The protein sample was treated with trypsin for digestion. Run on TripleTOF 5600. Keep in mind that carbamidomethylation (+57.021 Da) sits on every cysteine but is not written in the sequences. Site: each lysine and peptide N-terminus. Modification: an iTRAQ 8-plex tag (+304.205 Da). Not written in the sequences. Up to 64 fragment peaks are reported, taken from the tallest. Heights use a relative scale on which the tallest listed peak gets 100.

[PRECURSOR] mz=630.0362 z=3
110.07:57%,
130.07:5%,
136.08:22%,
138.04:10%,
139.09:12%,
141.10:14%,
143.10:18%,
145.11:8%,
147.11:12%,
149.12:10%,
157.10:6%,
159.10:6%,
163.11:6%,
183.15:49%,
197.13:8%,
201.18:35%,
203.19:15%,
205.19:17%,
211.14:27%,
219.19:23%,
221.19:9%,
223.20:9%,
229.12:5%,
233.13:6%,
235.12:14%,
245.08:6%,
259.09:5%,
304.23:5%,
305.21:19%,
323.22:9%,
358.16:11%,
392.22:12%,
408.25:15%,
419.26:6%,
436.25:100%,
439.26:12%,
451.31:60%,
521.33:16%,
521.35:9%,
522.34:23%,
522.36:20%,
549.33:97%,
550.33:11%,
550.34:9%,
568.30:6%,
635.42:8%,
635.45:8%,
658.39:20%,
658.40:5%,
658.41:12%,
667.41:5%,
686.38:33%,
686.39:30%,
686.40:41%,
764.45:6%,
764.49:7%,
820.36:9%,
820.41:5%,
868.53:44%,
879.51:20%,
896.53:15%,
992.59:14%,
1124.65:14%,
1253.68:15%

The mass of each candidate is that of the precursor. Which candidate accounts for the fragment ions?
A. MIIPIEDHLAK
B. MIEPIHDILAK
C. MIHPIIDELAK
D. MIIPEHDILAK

C fits best. b and y ions matched to peaks: 6 for A, 6 for B, 13 for C and 6 for D.

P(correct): 0.99
Fragment assignments: y1 = 451.31, y2 = 522.36, y3 = 635.45, y4 = 764.49, y5 = 879.51, y6 = 992.59, b1 = 436.25, b2 = 549.33, b3 = 686.40, b4++ = 392.22, b5 = 896.53, b7 = 1124.65, b8 = 1253.68, a1 = 408.25, a3 = 658.40, a5 = 868.53, int PI-CO = 183.15, int PI = 211.14, int HP = 235.12, int DE = 245.08, int IDE = 358.16, int PIID = 439.26, imm(H) = 110.07